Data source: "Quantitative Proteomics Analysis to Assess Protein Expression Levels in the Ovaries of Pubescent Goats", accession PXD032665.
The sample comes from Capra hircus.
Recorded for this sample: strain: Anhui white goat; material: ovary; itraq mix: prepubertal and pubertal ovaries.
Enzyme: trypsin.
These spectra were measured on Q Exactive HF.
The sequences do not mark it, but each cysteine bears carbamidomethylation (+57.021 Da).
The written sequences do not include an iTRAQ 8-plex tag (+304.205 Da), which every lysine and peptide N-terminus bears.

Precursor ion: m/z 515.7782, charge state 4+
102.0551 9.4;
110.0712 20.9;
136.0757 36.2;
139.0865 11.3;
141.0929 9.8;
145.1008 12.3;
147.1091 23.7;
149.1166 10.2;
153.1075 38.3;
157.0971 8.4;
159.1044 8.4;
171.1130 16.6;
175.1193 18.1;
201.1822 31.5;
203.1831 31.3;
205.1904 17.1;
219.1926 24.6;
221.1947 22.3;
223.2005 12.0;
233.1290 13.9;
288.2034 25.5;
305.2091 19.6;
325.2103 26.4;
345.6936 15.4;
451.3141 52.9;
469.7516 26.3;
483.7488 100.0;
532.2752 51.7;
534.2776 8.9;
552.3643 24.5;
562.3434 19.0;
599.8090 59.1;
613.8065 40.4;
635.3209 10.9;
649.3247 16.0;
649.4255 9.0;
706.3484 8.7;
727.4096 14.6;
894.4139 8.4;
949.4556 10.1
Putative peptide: GGN[+0.9840]RFEPYANPTK
Confidence: 95%
Close rivals: none in contention
Mods: deamidation on N3
Chemical formula: C78[13C]14H142N24[15N]2O27
Theoretical neutral mass: 2059.0948 Da
Bond coverage: 9 of 12
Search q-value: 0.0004
Observed mass: 2059.084 Da
Residues the ladder does not order: G1-N3, F5-E6
Fragment annotation:
102.0551 9.4 E immonium;
110.0712 20.9 none;
136.0757 36.2 Y immonium;
139.0865 11.3 none;
141.0929 9.8 none;
145.1008 12.3 none;
147.1091 23.7 none;
149.1166 10.2 none;
153.1075 38.3 none;
157.0971 8.4 none;
159.1044 8.4 none;
171.1130 16.6 none;
175.1193 18.1 none;
201.1822 31.5 none;
203.1831 31.3 none;
205.1904 17.1 none;
219.1926 24.6 none;
221.1947 22.3 none;
223.2005 12.0 none;
233.1290 13.9 none;
288.2034 25.5 none;
305.2091 19.6 intact tag;
325.2103 26.4 y3++;
345.6936 15.4 b4++;
451.3141 52.9 y1;
469.7516 26.3 none;
483.7488 100.0 b6++;
532.2752 51.7 b7++;
534.2776 8.9 b3;
552.3643 24.5 y2;
562.3434 19.0 none;
599.8090 59.1 none;
613.8065 40.4 b8++;
635.3209 10.9 none;
649.3247 16.0 b9++;
649.4255 9.0 none;
706.3484 8.7 b10++;
727.4096 14.6 none;
894.4139 8.4 none;
949.4556 10.1 b6-NH3